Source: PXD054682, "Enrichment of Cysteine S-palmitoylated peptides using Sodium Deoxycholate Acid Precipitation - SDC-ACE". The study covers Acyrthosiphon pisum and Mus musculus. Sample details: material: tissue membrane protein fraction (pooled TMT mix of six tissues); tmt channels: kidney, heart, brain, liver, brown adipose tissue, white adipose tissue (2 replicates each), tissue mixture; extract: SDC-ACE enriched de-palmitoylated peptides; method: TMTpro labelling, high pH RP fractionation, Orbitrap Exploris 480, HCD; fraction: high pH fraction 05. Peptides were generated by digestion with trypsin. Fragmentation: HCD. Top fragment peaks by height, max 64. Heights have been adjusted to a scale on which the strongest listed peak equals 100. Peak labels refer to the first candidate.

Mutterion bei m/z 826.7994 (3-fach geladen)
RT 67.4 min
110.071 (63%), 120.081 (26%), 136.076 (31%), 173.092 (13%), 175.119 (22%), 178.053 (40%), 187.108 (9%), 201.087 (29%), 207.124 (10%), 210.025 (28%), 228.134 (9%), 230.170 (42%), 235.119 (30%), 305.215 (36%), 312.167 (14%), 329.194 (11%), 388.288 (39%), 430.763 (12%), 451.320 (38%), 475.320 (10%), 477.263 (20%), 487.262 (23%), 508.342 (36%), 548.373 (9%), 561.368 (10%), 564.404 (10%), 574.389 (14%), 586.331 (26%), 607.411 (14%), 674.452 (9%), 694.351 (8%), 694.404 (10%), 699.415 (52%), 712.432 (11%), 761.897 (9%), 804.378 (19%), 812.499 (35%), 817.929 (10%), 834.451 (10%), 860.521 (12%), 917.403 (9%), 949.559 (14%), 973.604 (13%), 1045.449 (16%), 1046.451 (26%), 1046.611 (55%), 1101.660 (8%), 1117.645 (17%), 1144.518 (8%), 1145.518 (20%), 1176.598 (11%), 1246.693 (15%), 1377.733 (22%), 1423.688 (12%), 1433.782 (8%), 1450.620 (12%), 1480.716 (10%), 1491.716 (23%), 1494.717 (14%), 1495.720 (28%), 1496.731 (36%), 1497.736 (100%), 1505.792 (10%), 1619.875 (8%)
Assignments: H immonium at 110.071, y(10) at 1046.611, y(7) at 699.415, intact tag at 305.215, y(8) at 812.499, b(2) at 201.087, y(6) at 586.331, y(5) at 487.262, y(13) at 1377.733, y(1) at 175.119, y(11) at 1117.645, y(12) at 1246.693, y(9) at 949.559, y(3)-17 at 312.167, b(6) at 973.604, a(2) at 173.092, b(5) at 860.521, b(5)^2 at 430.763, y(3) at 329.194, y(14) at 1505.792, int QK(+304.21)L at 674.452, b(7) at 1101.660
Leading candidate: AEVQK(+304.21)LQMEAPHIIVGTPGR (confidence 99%)
Calculated mass: 2477.3749 Da
Bonds covered: 14 of 19
Organism: Mus musculus
Order not shown by the fragments: A1-E2, V3-K5, G16-T17, P18-G19